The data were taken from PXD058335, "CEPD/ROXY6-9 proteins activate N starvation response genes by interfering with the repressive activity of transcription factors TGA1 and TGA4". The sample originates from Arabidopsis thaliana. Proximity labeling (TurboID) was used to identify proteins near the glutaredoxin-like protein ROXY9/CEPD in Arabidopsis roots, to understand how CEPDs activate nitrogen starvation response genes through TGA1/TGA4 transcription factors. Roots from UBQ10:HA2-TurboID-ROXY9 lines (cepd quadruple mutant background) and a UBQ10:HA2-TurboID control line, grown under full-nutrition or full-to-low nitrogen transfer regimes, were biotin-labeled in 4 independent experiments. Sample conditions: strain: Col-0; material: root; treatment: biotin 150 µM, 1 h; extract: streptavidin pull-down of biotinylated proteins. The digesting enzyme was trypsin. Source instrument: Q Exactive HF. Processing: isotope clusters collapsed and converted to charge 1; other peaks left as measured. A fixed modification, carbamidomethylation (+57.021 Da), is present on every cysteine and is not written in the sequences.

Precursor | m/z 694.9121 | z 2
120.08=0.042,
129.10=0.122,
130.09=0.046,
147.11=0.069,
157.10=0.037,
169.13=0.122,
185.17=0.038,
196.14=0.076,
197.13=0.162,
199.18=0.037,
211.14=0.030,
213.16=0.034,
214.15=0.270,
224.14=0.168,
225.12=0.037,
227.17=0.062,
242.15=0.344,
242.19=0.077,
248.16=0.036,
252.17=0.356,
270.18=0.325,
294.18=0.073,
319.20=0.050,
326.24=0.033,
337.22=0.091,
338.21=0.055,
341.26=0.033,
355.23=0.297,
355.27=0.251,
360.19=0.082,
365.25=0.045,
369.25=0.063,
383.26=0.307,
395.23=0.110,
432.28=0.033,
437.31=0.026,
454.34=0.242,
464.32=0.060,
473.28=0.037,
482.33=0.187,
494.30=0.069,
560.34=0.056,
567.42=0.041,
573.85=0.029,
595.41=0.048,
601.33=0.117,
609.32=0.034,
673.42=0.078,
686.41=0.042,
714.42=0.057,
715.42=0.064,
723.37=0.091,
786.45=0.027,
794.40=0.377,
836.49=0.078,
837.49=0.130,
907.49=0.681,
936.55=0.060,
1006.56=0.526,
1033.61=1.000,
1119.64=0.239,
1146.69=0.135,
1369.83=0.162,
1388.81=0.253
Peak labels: y1 +K = 147.11, y2 +F = 294.18, y3 +T = 395.23, y4 +V = 494.30, y5 +D = 609.32, y6 +N = 723.37, y7 +A = 794.40, y8 +I = 907.49, y9 +V = 1006.56, y10 +L = 1119.64, b2 +K(+27.99)L = 270.18, b3 +L = 383.26, b4 +V = 482.33, b5 +I = 595.41, y1-NH3 = 130.09, b2-H2O = 252.17, b3-H2O = 365.25, b4-H2O = 464.32, a1 = 129.10, a2 = 242.19, a3 = 355.27, a4 = 454.34, a5 = 567.42, parent = 1388.81, int. LV-CO = 185.17, int. LL-CO = 199.18, int. LV = 213.16, int. LL = 227.17, int. LLV = 326.24, imm(F) = 120.08
Assignment: K(+27.99)LLVIANDVTFK, 55%; alternatively (+27.99)-KLLVIANDVTFK, 35%
The peaks do not settle the modification site.